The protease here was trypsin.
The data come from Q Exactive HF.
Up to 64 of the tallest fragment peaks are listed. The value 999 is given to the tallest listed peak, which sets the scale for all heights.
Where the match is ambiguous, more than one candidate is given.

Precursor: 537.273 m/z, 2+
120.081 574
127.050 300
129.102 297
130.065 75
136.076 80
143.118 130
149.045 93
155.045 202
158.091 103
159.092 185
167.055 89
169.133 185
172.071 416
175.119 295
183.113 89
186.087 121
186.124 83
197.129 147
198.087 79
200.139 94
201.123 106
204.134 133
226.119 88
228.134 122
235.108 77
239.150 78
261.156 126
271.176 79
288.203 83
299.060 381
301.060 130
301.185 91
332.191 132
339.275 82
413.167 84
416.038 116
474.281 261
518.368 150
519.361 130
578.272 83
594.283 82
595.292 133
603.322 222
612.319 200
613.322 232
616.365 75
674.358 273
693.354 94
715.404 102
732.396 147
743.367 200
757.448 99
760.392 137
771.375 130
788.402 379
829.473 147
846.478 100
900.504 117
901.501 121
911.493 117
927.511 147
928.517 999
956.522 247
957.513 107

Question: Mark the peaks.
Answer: 175.119 -> y1 +R, 288.203 -> y2 +L, 474.281 -> y3 +W, 603.322 -> y4 +E, 674.358 -> y5 +A, 788.402 -> y6 +N, 901.501 -> y7 +I, 158.091 -> y1-NH3, 271.176 -> y2-NH3, 771.375 -> y6-NH3, 155.045 -> b2-H2O, 159.092 -> immonium W

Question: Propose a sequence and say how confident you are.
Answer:
#1 GDINAEWLR: 0.99

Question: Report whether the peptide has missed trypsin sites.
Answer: No missed cleavages.

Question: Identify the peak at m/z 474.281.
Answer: m/z 474.281 = y3; the last 3 residues (WLR), charge 1+.